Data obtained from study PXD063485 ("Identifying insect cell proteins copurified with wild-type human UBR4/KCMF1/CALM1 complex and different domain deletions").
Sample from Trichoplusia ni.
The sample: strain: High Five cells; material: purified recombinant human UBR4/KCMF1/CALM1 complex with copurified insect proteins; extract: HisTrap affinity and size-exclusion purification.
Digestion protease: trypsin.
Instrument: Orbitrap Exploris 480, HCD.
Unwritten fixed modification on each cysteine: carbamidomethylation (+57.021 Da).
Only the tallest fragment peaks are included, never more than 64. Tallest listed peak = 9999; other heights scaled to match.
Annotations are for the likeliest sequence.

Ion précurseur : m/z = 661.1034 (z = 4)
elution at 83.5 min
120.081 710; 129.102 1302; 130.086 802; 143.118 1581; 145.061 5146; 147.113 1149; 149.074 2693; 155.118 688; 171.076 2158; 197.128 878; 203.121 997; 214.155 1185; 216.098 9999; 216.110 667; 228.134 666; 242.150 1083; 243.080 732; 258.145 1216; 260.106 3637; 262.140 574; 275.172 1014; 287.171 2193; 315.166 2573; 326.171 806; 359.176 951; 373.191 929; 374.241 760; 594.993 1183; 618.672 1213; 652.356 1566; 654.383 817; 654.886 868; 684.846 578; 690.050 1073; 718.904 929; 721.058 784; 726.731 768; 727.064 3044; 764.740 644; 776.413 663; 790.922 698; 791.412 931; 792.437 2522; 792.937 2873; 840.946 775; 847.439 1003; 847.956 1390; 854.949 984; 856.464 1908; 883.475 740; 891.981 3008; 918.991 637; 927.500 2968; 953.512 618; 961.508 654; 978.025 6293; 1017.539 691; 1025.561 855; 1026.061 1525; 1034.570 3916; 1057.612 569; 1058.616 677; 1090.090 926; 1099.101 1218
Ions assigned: 147.113 -> y1 +K, 275.172 -> y2 +Q, 374.241 -> y3 +V, 1057.612 -> y9, 654.383 -> y11++ +HL, 718.904 -> y12++ +E, 792.437 -> y13++ +F, 856.464 -> y14++ +Q, 891.981 -> y15++ +A, 594.993 -> y15+++, 927.500 -> y16++ +A, 618.672 -> y16+++, 978.025 -> y17++ +T, 652.356 -> y17+++, 1034.570 -> y18++ +L, 690.050 -> y18+++, 776.413 -> y20+++ +MQ, 145.061 -> b2 +SG, 216.098 -> b3 +A, 315.166 -> b4 +V, 129.102 -> y1-H2O, 130.086 -> y1-NH3, 258.145 -> y2-NH3, 847.956 -> y14-NH3++, 883.475 -> y15-NH3++, 918.991 -> y16-NH3++, 1025.561 -> y18-H2O++, 1026.061 -> y18-NH3++, 1090.090 -> y19-NH3++, 287.171 -> a4, 214.155 -> int QL-CO, 228.134 -> int VQ, 242.150 -> int QL, 260.106 -> int MQ, 359.176 -> int VMQ, 373.191 -> int MQL, 120.081 -> immonium F, 654.886 -> y11++ isotope, 792.937 -> y13++ isotope, 1058.616 -> y9 isotope
Top hit: SGAVMQLTAAQFEHLQRTGQIVQK - firm, 99%
Error: +1.5 ppm
Matched intensity: 75%
Cleavages seen: 15 of 23
Source protein: Uncharacterized protein LOC113503390 (LOC113503390, A0A7E5WL96)
Observed mass: 2640.384 Da
Order taken from the database: S1-G2, M5-Q6, H14-L15, Q16-I21